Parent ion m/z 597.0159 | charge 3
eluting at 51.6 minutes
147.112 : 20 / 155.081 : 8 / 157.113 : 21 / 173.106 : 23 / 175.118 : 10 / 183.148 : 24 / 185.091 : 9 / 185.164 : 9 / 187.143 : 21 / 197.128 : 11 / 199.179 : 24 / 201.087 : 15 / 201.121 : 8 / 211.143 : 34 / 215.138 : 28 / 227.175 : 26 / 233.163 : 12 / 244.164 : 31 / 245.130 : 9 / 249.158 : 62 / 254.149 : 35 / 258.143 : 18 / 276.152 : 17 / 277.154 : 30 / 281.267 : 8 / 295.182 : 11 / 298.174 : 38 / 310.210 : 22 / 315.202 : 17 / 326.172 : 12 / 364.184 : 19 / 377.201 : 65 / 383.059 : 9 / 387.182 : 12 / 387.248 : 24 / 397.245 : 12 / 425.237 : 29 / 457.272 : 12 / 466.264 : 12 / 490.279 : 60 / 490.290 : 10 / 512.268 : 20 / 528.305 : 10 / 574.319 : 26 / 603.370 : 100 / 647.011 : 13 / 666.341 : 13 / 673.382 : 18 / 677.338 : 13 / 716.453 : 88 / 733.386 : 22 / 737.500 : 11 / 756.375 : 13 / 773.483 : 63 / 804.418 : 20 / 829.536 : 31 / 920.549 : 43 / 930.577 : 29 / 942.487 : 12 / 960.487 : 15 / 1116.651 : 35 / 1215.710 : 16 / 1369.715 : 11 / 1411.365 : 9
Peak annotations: y5 (603.37), y6 (716.45), y3 (377.20), a2 (249.16), internal LSP (298.17), y10 (1116.65), internal PL (211.14), y7 (829.54), b2 (277.15), y8 (930.58), internal PLVD (425.24), internal TL (215.14), b5 (574.32), internal LL (227.18), internal PL-CO (183.15), internal LL-CO (199.18), internal PLV (310.21), internal TL-CO (187.14), y1 (147.11), b3 (364.18), y2-H2O (258.14), b6 (673.38), y2 (276.15), y11 (1215.71), b9 (960.49), b9-H2O (942.49), internal SPLV (397.25), internal TL-H2O (197.13), y4 (490.29), internal SP (185.09), internal LS (201.12)
Possible sequences: {"YLSPLVDATLLLLTEK": "very strong, 99%"}
Explained intensity: 59%
Bonds covered: 12 of 15
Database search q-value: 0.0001
Measured neutral mass: 1788.026 Da

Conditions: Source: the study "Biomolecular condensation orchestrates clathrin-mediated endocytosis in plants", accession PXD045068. The sample material stems from Arabidopsis thaliana. The protease used was trypsin. Instrument used: Q Exactive.